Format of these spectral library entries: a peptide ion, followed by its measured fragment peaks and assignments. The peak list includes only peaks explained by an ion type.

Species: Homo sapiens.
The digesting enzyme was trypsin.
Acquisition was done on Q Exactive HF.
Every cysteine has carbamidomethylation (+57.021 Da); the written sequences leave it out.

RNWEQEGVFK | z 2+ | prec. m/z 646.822
112.09/0.024 = immonium R-NH3
120.08/0.741 = immonium F
129.10/0.633 = y1-H2O+
130.09/0.397 = y1-NH3+
147.11/0.625 = y1+
187.07/0.022 = int(EG)
230.11/0.027 = int(EQ-CO)
240.10/0.025 = int(EQ-H2O)
254.12/0.031 = b2-NH3+
258.11/0.050 = int(EQ)
271.15/0.049 = b2+
276.17/0.124 = y2-H2O+
277.15/0.049 = y2-NH3+
294.18/0.782 = y2+
393.25/0.045 = y3+
422.19/0.031 = b6++
429.24/0.025 = a3+
442.19/0.031 = b7-NH3++
450.27/0.127 = y4+
450.70/0.033 = b7++
457.23/0.053 = b3+
558.28/0.033 = a4+
569.25/0.031 = b4-NH3+
579.31/0.032 = y5+
586.27/0.219 = b4+
637.82/0.036 = parent-H2O++
638.31/0.062 = parent-NH3++
686.34/0.029 = a5+
697.31/0.015 = b5-NH3+
714.33/0.147 = b5+
815.38/0.114 = a6+
826.35/0.031 = b6-NH3+
843.37/0.213 = b6+
872.40/0.079 = a7+
883.37/0.115 = b7-NH3+
900.39/0.792 = b7+
971.47/1.000 = a8+
982.44/0.087 = b8-NH3+
999.46/0.729 = b8+
1118.54/0.332 = y9-H2O+
1146.53/0.208 = b9+
Reliability: 0.99

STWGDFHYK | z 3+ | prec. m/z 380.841
110.07/0.509 = immonium H
120.08/0.420 = immonium F
129.10/0.204 = y1-H2O+
130.09/0.119 = y1-NH3+
136.08/0.172 = immonium Y
145.06/0.033 = int(GD-CO)
147.11/0.148 = y1+
159.09/1.000 = immonium W
161.09/0.416 = a2+
173.06/0.035 = int(GD)
189.09/0.179 = b2+
224.12/0.070 = y3++
257.14/0.046 = int(FH-CO)
260.14/0.133 = int(TW-CO)
270.12/0.068 = int(TW-H2O)
273.13/0.086 = int(HY-CO)
285.13/0.189 = int(FH)
288.13/0.037 = int(TW)
292.17/0.043 = y2-H2O+
297.66/0.143 = y4++
301.13/0.152 = int(HY)
310.18/0.207 = y2+
355.17/0.039 = y5++
383.68/0.138 = y6++
400.16/0.092 = int(DFH)
447.23/0.178 = y3+
448.20/0.103 = int(FHY)
457.18/0.212 = int(GDFH)
468.21/0.221 = y7-NH3++
594.30/0.210 = y4+
709.33/0.049 = y5+
766.35/0.277 = y6+
Reliability: 0.99

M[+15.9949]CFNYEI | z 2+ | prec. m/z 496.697
120.08/0.574 = immonium F
132.10/0.514 = y1+
133.04/0.035 = immonium C(cam)
136.08/1.000 = immonium Y
243.13/0.222 = y2-H2O+
244.08/0.087 = b2-CH4SO+
262.12/0.052 = int(FN)
278.11/0.032 = int(NY)
280.08/0.032 = a2+
293.11/0.028 = int(YE)
308.07/0.437 = b2+
308.11/0.029 = int(CF)
391.14/0.064 = b3-CH4SO+
422.15/0.097 = int(CFN)
425.18/0.066 = int(FNY)
455.14/0.329 = b3+
505.19/0.060 = b4-CH4SO+
541.19/0.115 = a4+
569.19/0.314 = b4+
668.25/0.107 = b5-CH4SO+
704.26/0.025 = a5+
732.25/0.189 = b5+
Reliability: 0.98

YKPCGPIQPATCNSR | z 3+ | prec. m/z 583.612
133.04/0.040 = immonium C(cam)
136.08/0.193 = immonium Y
141.10/0.093 = int(PA-CO)
155.08/0.037 = int(GP)
169.10/0.041 = int(PA)
175.12/0.086 = y1+
258.09/0.109 = int(PC)
292.16/0.030 = b2+
315.11/0.043 = int(PCG)
352.17/0.029 = b6++
376.19/0.041 = y3+
394.18/0.032 = y7-H2O++
403.18/0.103 = y7++
458.21/0.038 = y8-H2O++
525.25/0.110 = int(PCGPI)
536.22/0.040 = y4+
606.27/0.036 = b5+
637.27/0.284 = y5+
653.30/0.041 = int(PCGPIQ)
708.31/0.140 = y6+
787.35/0.046 = y7-H2O+
805.36/1.000 = y7+
816.40/0.037 = b7+
916.40/0.107 = y8-NH3+
Reliability: 0.99